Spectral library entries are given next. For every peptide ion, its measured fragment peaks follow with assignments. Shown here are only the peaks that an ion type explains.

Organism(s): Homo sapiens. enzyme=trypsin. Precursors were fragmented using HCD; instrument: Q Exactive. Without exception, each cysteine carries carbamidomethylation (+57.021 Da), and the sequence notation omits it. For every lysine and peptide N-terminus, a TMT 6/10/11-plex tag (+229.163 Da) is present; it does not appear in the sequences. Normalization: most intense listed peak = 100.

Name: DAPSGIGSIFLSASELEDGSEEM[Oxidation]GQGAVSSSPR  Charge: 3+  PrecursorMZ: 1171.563
120.081 38 imm F
217.082 14 int. SE
255.145 21 y2-NH3
272.171 23 y2
345.197 40 b1
388.239 19 a2
416.234 45 b2
446.236 17 y4
533.268 52 y5
600.320 17 b4
632.337 20 y6
657.341 79 b5
742.434 18 a6
760.395 94 y8
770.425 61 b6
827.446 33 b7
886.480 15 a8
896.467 90 b8-H2O
914.477 100 b8
945.473 21 y10
999.568 21 a9
1009.551 19 b9-H2O
1027.562 91 b9
1157.556 29 y12-CH4SO
1174.630 63 b10
1286.590 16 y13-CH4SO
1287.716 25 b11
1430.650 58 y15-CH4SO
1545.679 30 y16-CH4SO
1674.721 21 y17-CH4SO
Assignment confidence: highly likely